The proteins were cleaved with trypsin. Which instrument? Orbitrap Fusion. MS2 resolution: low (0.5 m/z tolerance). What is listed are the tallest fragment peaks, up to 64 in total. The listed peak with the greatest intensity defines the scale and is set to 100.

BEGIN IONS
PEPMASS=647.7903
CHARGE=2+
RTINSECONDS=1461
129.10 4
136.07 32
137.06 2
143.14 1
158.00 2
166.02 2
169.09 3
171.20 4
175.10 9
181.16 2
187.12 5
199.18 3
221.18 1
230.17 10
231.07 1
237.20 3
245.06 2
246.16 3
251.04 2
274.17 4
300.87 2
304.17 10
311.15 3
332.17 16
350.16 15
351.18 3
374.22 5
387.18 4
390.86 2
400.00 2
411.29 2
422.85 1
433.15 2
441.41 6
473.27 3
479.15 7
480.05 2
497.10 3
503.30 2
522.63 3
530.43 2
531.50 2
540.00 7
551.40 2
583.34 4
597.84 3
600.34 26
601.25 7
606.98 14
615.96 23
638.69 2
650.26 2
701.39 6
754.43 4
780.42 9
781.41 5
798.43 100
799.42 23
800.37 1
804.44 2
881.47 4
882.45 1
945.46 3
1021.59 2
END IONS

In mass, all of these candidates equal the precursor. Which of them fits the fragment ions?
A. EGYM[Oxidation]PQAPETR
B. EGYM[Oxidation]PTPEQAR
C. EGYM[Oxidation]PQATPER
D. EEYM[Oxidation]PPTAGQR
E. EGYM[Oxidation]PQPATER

Answer B: EGYM[Oxidation]PTPEQAR. b and y ions that find a matching peak: 11 for A, 15 for B, 12 for C, 2 for D and 12 for E.

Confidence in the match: 0.99
Peak annotations: 136.07 [Imm-Y] | 169.09 [b2-H2O+] | 175.10 [y1+] | 187.12 [b2+] | 246.16 [y2+] | 300.87 [y5++] | 332.17 [b3-H2O+] | 350.16 [b3+] | 374.22 [y3+] | 473.27 [y8++] | 479.15 [b4-H2O+] | 480.05 [b4-H2O+ isotope] | 497.10 [b4+] | 503.30 [y4+] | 600.34 [y5+] | 601.25 [y5+ isotope] | 701.39 [y6+] | 780.42 [y7-H2O+] | 798.43 [y7+] | 799.42 [y7+ isotope] | 945.46 [y8+]